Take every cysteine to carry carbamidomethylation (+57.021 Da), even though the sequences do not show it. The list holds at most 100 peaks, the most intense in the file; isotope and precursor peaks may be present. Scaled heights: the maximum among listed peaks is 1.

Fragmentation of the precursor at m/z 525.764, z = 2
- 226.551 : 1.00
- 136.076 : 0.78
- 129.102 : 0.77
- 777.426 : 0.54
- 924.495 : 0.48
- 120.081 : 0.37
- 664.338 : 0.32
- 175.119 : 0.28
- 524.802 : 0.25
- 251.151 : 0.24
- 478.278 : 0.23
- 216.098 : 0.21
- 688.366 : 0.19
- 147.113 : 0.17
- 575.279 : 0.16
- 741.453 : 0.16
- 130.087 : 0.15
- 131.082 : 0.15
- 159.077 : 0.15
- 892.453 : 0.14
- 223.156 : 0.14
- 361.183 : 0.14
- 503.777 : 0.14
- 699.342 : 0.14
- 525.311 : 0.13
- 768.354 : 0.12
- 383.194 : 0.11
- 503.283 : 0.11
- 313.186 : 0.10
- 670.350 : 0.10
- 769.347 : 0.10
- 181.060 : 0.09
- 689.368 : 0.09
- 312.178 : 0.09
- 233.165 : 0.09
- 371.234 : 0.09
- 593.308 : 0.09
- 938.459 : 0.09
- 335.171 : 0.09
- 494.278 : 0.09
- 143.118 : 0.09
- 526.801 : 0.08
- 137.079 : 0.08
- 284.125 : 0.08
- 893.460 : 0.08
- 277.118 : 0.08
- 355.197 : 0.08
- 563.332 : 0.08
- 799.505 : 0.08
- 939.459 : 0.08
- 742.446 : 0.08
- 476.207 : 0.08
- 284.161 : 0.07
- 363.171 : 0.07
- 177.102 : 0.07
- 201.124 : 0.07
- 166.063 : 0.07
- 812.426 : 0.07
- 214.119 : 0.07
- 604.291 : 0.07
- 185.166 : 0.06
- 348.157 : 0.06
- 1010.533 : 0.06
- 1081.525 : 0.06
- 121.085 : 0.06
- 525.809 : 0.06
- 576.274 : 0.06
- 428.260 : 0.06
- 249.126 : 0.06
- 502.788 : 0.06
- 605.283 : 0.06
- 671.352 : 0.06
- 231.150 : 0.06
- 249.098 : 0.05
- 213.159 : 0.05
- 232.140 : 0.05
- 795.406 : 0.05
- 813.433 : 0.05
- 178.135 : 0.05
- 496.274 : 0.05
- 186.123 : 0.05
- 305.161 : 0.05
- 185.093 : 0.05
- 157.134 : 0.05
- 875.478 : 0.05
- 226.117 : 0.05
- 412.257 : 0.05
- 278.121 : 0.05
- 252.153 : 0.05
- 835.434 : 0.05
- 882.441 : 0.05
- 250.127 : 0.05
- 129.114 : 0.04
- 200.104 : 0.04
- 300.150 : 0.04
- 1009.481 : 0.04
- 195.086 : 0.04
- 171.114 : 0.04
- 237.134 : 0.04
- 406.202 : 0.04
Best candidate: SAGFLVDEGR
Confidence in the match: confident
Monoisotopic mass: 1049.5142 Da | Explained intensity: 21% | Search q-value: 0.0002
Peak identities: [(120.08, "immonium F"), (175.12, "y1+"), (216.10, "b3+"), (688.37, "y6+"), (575.28, "y5+"), (131.08, "a2+"), (159.08, "b2+"), (892.45, "y8+"), (361.18, "y3+"), (670.35, "y6-H2O+"), (689.37, "y6+ iso1"), (335.17, "a4+"), (893.46, "y8+ iso1"), (476.21, "y4+"), (363.17, "b4+"), (121.09, "immonium F iso1"), (671.35, "y6-H2O+ iso1"), (232.14, "y2+"), (835.43, "y7+"), (129.11, "immonium R")]

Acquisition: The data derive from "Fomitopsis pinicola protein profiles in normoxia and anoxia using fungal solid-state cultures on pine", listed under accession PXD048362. Sampled organism(s): Fomitopsis pinicola. Shotgun proteomics compared the brown-rot fungus Fomitopsis pinicola grown in solid-state culture on pine wood under normoxia (air) and anoxia (nitrogen). The aim was to characterise the molecular changes, including wood-degrading enzymes, induced by each atmosphere. Protease used: trypsin. Run on Orbitrap Exploris 480.